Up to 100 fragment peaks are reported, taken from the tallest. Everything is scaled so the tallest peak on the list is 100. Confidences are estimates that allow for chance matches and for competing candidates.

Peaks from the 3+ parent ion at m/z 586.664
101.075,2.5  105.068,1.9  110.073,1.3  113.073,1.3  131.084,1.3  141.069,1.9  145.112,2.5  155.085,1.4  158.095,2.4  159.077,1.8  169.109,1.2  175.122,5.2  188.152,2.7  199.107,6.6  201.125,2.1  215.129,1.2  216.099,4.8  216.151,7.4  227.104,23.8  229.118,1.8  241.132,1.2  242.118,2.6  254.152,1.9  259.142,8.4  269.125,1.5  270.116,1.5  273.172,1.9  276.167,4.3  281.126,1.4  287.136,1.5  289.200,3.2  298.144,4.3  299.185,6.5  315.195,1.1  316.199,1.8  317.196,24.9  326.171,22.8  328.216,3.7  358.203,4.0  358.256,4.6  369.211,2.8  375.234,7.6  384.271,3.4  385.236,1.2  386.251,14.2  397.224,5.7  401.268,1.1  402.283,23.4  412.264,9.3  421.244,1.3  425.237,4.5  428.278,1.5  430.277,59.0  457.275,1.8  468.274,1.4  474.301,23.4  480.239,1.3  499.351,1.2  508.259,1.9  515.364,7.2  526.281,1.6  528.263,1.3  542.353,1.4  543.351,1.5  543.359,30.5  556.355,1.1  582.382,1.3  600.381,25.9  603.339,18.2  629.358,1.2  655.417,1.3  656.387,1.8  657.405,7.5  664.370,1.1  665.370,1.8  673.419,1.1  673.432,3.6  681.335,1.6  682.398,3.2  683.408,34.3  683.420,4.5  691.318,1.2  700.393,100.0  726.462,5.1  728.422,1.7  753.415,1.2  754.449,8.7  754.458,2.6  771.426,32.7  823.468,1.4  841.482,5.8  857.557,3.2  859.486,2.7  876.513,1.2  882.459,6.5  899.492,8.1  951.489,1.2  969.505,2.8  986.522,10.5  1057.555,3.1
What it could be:
1. [+144.1021]-ATLLGTASQAPEVVTR	99%
Mods: an iTRAQ 4-plex tag on the N-terminus; Share of listed intensity explained: 71%; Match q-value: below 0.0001; Source protein: Probable inorganic carbon transporter subunit DabA (dabA, B5ERS0); Residues: 624-639; Measured neutral mass: 1756.970 Da; Residues the ladder does not order: A1-T2
Peak annotations: {"y1-NH3": 158.10, "internal GT": 159.08, "y1": 175.12, "a1": 188.15, "internal VT": 201.13, "internal SQ": 216.10, "internal EV": 229.12, "y2-NH3": 259.14, "internal ASQ-H2O": 269.13, "y2": 276.17, "internal ASQ": 287.14, "a2": 289.20, "b2-H2O": 299.19, "b2": 317.20, "internal PEV": 326.17, "y3-NH3": 358.20, "y3": 375.23, "a3": 402.28, "b3-H2O": 412.26, "internal PEVV": 425.24, "b3": 430.28, "y4-NH3": 457.28, "y4": 474.30, "a4": 515.36, "internal PEVVT": 526.28, "b4": 543.36, "b5-H2O": 582.38, "b5": 600.38, "y5": 603.34, "b6-H2O": 683.42, "y6": 700.39, "y7-H2O": 753.42, "b7-H2O": 754.46, "y7": 771.43, "b8-H2O": 841.48, "b8": 859.49, "y8-NH3": 882.46, "y8": 899.49, "y9-NH3": 969.51, "y9": 986.52, "y10": 1057.56}

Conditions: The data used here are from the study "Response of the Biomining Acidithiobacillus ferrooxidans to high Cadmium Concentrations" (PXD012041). Sample organism: Acidithiobacillus ferrooxidans ATCC 53993. The sample: strain: ATCC 53993; material: cells; itraq mix: control (114), adapted to 100 mM CdSO4 (115), 60 min shock in 75 mM CdSO4 (116). For digestion, trypsin was used. Instrument: TripleTOF 5600.